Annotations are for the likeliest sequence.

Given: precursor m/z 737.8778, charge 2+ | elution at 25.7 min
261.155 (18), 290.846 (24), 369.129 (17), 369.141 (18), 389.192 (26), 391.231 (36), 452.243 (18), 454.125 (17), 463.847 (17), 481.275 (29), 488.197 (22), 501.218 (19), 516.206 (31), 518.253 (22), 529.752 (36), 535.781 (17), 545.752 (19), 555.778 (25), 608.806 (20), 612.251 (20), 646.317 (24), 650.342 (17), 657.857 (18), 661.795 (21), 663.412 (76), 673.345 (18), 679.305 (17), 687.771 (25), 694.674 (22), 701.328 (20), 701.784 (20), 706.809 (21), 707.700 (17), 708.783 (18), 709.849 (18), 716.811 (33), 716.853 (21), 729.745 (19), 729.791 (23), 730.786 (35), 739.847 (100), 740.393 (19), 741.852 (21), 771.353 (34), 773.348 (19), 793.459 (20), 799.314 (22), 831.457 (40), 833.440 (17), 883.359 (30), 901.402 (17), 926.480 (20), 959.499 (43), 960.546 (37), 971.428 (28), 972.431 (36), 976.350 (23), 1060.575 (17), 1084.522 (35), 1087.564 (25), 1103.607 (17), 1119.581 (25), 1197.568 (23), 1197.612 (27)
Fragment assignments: 391.231: y3 +IMK | 833.440: y7 | 771.353: b6 | 971.428: b8 +EA | 1084.522: b9 +I | 1197.612: b10 +I | 883.359: b7-NH3
Top candidate: RENLEEEAIIMK
Estimated confidence: very low, 30%
Competing matches: other (medium, 70%)

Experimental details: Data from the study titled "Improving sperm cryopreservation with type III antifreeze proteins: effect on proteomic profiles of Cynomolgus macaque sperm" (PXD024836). Recorded for this sample: organism: Macaca fascicularis; material: sperm. Proteins were subjected to digestion with trypsin. Instrument = timsTOF Pro.